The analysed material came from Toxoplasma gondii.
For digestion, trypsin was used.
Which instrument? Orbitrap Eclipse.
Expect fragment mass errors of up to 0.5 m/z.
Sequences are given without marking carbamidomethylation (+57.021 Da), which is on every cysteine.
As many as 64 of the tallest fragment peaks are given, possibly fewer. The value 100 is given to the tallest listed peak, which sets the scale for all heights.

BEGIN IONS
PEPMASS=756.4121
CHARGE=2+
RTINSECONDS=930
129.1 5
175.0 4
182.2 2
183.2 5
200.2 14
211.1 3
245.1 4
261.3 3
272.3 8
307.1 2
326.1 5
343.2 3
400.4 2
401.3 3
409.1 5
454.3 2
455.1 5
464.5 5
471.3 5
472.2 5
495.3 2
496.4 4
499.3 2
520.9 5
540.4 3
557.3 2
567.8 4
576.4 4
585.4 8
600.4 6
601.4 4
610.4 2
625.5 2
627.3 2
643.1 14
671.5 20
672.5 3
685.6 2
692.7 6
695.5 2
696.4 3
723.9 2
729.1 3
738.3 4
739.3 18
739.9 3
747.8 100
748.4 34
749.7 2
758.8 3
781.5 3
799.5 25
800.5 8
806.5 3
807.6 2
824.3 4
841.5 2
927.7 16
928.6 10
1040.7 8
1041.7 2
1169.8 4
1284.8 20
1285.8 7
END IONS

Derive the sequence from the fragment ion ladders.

Precursor: m/z 756.4121; charge: 2+; neutral mass: 1510.810 Da.

y series read C-terminus first; origin at water plus a proton (19.018):
y2 272.3: +253.3 = a gap consistent with P + R
y3 400.4: +128.1 = K/Q
y4 471.3: +70.9 = A
y5 600.4: +129.1 = E
y6 671.5: +71.1 = A
y7 799.5: +128.0 = K/Q
y8 927.7: +128.2 = K/Q
y9 1040.7: +113.0 = L/I
y10 1169.8: +129.1 = E
y11 1284.8: +115.0 = D
Last y -> MH+ (whole peptide): 227.0 = a gap consistent with A + R, or K/Q + V, or L/I + N

b series, read from the N-terminus, starting from a proton (1.007):
b 343.2: +342.2 = a gap consistent with R + W
b 585.4: +242.2 = a gap consistent with E + L/I, or K/Q + N
b 841.5: +256.1 = maybe K/Q + K/Q

Together the steps give <227.0>DEL(K/Q)(K/Q)AEA(K/Q)<253.3>, with each open stretch written as its mass. L is written for L/I.

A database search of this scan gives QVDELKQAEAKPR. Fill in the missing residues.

227.0 = QV (calculated 227.127)
253.3 = PR (calculated 253.154)
Peptide mass: 1510.810 Da (calculated).

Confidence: confident
Peak identities: 200.2 = a2; 272.3 = y2; 326.1 = b3-NH3; 343.2 = b3; 400.4 = y3; 464.5 = y8²⁺; 471.3 = y4; 520.9 = y9²⁺; 557.3 = a5; 585.4 = b5; 600.4 = y5; 643.1 = y11²⁺; 671.5 = y6; 672.5 = y6 isotope; 695.5 = b6-H2O; 696.4 = b6-NH3; 747.8 = parent-H2O²⁺; 781.5 = y7-H2O; 799.5 = y7; 800.5 = y7 isotope; 841.5 = b7; 927.7 = y8; 928.6 = y8 isotope; 1040.7 = y9; 1169.8 = y10; 1284.8 = y11; 1285.8 = y11 isotope